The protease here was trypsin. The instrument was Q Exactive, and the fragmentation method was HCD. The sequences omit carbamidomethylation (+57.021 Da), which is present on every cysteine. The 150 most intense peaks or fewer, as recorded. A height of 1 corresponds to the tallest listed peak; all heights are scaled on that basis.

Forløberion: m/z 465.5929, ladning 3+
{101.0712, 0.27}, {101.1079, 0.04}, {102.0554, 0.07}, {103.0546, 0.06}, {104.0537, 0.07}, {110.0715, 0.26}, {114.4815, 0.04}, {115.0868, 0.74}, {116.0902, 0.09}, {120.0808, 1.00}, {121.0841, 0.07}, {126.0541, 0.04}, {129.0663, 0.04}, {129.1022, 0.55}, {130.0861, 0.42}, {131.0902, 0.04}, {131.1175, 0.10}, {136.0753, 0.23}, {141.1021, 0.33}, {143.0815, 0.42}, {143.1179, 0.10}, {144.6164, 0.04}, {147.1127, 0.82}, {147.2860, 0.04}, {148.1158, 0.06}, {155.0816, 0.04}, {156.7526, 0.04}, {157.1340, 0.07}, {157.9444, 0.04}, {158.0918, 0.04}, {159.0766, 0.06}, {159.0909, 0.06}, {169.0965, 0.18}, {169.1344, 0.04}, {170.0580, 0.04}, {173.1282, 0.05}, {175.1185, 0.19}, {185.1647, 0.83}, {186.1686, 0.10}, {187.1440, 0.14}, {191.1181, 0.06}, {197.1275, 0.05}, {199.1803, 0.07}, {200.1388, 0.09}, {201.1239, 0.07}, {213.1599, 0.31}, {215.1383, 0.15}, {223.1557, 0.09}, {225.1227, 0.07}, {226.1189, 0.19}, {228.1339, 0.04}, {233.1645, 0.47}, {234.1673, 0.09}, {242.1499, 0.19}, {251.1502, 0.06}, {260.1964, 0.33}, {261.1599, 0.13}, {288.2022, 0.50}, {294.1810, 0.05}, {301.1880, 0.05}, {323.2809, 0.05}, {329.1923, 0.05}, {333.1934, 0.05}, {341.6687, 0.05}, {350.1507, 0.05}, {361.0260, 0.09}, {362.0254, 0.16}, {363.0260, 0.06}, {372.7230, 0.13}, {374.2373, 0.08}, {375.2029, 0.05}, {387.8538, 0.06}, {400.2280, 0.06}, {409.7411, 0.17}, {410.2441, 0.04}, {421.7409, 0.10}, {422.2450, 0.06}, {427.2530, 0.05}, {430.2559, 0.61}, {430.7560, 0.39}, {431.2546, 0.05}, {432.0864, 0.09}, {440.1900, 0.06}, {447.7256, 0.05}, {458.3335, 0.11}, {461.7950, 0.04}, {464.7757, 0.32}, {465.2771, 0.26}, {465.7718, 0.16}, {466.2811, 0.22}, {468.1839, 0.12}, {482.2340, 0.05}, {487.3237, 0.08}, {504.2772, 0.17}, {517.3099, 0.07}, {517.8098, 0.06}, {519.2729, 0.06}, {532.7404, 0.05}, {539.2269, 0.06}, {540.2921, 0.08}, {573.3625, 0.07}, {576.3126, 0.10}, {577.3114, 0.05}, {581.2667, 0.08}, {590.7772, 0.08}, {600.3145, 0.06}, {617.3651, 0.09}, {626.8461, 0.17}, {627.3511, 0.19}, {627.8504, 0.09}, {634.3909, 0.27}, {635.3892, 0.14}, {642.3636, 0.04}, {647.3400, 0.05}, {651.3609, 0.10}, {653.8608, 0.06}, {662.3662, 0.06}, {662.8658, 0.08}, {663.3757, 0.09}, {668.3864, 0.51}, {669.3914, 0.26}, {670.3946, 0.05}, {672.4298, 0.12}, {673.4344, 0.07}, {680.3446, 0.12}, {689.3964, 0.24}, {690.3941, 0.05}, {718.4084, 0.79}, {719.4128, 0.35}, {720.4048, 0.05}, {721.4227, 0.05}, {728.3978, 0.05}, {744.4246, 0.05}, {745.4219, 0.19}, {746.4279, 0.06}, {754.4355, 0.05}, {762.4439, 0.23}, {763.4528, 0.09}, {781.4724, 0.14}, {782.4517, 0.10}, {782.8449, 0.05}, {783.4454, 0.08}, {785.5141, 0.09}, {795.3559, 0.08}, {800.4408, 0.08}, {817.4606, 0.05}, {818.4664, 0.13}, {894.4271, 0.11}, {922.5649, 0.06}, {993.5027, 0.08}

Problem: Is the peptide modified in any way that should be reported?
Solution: No, none to report.

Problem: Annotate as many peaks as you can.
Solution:
y1+	147.1127
y2+	260.1964
y4+	458.3335
y5+	573.3625
y6+	672.4298
y7+	785.5141
y8+	922.5649
y8++	461.7950
y11++	626.8461
y12++	662.3662
b2+	143.0815
y1-H2O+	129.1022
y1-NH3+	130.0861
y9-NH3++	517.3099
y12-NH3++	653.8608
a2+	115.0868
int. IVDV	427.2530
int. SDQH	468.1839
imm. Q	101.0712
imm. K	101.1079
imm. H	110.0715
a2+ iso1	116.0902
y1-NH3+ iso1	131.0902
y1+ iso1	148.1158
y9-NH3++ iso1	517.8098
y11++ iso1	627.3511
y11++ iso2	627.8504
y12++ iso1	662.8658
y6+ iso1	673.4344

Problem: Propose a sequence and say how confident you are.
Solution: AASDQHIVDVVLK [very strong, 99%]

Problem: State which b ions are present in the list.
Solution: b2.

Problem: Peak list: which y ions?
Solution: y1, y2, y4, y5, y6, y7, y8, y11 and y12.